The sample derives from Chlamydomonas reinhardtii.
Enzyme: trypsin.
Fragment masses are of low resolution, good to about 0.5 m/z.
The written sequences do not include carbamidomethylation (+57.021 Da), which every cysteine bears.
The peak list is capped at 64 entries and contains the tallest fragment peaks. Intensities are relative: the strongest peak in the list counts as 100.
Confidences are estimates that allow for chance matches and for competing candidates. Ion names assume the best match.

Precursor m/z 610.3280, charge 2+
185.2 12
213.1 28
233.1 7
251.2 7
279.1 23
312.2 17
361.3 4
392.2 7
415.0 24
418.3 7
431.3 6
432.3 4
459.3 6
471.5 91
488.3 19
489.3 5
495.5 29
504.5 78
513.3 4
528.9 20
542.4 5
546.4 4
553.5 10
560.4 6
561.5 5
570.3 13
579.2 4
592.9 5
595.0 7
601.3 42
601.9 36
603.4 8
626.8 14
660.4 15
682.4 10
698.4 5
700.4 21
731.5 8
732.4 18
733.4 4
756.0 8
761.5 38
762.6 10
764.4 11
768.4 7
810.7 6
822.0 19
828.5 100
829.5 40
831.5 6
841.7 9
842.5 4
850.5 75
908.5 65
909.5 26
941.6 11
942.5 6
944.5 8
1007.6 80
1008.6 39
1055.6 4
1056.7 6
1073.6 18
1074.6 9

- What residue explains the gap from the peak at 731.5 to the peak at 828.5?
  The two peaks differ by 97.0; this matches proline (P), residue mass 97.1.

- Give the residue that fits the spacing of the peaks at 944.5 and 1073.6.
  The two peaks differ by 129.1; this matches glutamate (E), residue mass 129.0.

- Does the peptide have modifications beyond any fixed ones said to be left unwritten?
  Negative.

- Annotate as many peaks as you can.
  251.2 (a2); 279.1 (b2); 392.2 (b3); 415.0 (y7^2+); 471.5 (y8^2+); 488.3 (y4); 601.3 (precursor-18^2+); 603.4 (y5); 731.5 (y6); 732.4 (b6); 733.4 (b6 13C); 828.5 (y7); 829.5 (y7 13C); 831.5 (b7); 941.6 (y8); 942.5 (y8 13C); 944.5 (b8); 1055.6 (b9-18); 1073.6 (b9); 1074.6 (b9 13C)

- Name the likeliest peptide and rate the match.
  YDLPKDVLEK
Certainty: very strong
Alternatives: none

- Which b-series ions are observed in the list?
  b2, b3, b6, b7, b8 and b9.